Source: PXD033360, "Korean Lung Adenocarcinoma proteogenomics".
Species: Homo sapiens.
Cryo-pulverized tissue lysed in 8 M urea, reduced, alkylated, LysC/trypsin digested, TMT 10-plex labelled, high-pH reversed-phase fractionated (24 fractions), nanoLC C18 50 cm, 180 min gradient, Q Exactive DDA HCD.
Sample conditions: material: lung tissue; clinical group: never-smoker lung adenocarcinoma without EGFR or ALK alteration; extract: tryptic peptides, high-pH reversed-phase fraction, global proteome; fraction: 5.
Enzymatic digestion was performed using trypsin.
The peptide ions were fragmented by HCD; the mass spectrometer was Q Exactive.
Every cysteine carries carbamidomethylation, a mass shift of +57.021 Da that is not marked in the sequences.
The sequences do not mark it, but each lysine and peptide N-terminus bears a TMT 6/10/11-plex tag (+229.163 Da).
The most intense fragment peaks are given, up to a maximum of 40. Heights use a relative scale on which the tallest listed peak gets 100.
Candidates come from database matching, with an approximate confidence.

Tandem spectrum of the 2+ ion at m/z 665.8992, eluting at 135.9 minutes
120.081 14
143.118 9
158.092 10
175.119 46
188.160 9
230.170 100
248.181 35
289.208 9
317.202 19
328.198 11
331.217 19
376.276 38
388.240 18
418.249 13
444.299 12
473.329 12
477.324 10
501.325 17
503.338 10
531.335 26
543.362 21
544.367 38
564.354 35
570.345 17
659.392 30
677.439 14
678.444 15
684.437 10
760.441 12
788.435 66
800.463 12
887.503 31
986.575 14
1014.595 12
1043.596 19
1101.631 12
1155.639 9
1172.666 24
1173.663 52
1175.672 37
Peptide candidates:
1. STLQEVVGIR	99%
Molecular formula: C55[13C]4H104N15[15N]O18
Calculated mass: 1329.7819 Da
Precursor error: +1.5 ppm
Matched intensity: 50%
Bonds covered: 9 of 9
Species: Homo sapiens
Measured neutral mass: 1329.784 Da
Identified fragments: 158.09 is y1-NH3+, 175.12 is y1+, 230.17 is tag ion, 289.21 is a1+, 317.20 is b1+, 328.20 is y3-NH3+, 418.25 is b2+, 503.34 is a3+, 531.34 is b3+, 543.36 is y5+, 659.39 is b4+, 760.44 is a5+, 788.44 is b5+, 800.46 is y7+, 887.50 is b6+, 986.58 is b7+, 1014.60 is y9+, 1043.60 is b8+